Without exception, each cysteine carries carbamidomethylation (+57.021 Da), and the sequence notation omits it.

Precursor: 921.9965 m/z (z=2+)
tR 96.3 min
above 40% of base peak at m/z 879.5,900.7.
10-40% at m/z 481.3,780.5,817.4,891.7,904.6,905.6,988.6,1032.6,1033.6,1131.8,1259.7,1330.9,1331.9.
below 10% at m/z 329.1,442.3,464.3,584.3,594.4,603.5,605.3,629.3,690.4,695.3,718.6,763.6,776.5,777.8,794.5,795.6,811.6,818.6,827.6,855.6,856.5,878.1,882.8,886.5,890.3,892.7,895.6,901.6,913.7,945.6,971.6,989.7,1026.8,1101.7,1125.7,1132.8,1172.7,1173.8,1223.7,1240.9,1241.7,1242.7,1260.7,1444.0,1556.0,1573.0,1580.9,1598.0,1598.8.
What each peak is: b5 584.3, y5 603.5, y6 718.6, b7-17 794.5, b7-17 13C 795.6, b7 811.6, y7 817.4, y7 13C 818.6, y8-18 900.7, b9 1026.8, y9 1032.6, y9 13C 1033.6, b10 1125.7, y10 1131.8, y10 13C 1132.8, b11-17 1223.7, b11 1240.9, y11-17 1242.7, y11 1259.7, y11 13C 1260.7, y12 1330.9, y12 13C 1331.9, y13 1444.0, y14-17 1556.0, y14 1573.0, b14-17 1580.9, b14 1598.0
Assignment: [+43.0058]-KVEIAQVNTVDIEDVK (toss-up) or K[+43.0058]VEIAQVNTVDIEDVK (long shot)

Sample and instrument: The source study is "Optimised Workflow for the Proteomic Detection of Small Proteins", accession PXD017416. Organism of origin: Bacillus subtilis subsp. subtilis str. 168. Conditions of this sample: strain: 168 trp+; material: cells; extract: Lys-C digest; method: LTQ Orbitrap Elite, CID. Fragmentation method: CID. The fragment scans are low resolution (about ±0.5 m/z).